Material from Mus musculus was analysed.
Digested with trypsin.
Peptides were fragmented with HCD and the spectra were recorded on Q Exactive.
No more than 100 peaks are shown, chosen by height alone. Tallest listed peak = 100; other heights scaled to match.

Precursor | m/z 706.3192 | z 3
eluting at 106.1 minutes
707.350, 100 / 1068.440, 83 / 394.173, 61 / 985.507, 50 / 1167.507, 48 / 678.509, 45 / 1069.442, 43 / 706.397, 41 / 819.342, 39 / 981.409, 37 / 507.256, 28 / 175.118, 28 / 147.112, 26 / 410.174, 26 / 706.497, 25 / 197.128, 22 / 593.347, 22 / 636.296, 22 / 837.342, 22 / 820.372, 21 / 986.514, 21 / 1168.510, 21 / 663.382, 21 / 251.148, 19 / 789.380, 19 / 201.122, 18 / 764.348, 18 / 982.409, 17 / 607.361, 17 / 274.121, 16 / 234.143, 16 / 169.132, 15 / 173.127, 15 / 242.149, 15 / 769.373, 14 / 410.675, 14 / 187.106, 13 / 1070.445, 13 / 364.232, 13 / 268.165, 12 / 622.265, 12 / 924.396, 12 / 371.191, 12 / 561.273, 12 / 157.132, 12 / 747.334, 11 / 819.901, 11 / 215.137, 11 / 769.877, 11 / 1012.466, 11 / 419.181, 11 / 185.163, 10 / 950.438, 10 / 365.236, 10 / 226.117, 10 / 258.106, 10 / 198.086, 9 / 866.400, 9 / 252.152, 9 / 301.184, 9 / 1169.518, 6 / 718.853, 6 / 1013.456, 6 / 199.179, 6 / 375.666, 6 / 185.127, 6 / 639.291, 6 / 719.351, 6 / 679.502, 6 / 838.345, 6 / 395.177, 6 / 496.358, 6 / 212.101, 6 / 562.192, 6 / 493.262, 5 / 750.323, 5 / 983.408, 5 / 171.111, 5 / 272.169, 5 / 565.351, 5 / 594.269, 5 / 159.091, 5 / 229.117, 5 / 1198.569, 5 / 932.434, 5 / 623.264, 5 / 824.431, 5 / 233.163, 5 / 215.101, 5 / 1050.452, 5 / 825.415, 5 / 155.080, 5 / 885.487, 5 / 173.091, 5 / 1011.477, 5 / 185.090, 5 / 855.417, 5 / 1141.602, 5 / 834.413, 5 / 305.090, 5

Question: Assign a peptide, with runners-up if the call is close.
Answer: {"LC(cam)GSGFQSIVSGC(cam)QEIC(cam)SK": 0.99}

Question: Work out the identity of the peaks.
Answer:
147.112	y1
234.143	y2
394.173	y3
507.256	y4
636.296	y5
764.348	y6
924.396	y7
981.409	y8
1068.440	y9
1167.507	y10
274.121	b2
622.265	b6
750.323	b7
837.342	b8
950.438	b9
747.334	y6-NH3
819.342	b8-H2O
932.434	b9-H2O
594.269	a6
305.090	int C(cam)GS
371.191	int QEI
395.177	y3 iso1
623.264	b6 iso1
838.345	b8 iso1
982.409	y8 iso1
983.408	y8 iso2
1069.442	y9 iso1
1070.445	y9 iso2
1168.510	y10 iso1
1169.518	y10 iso2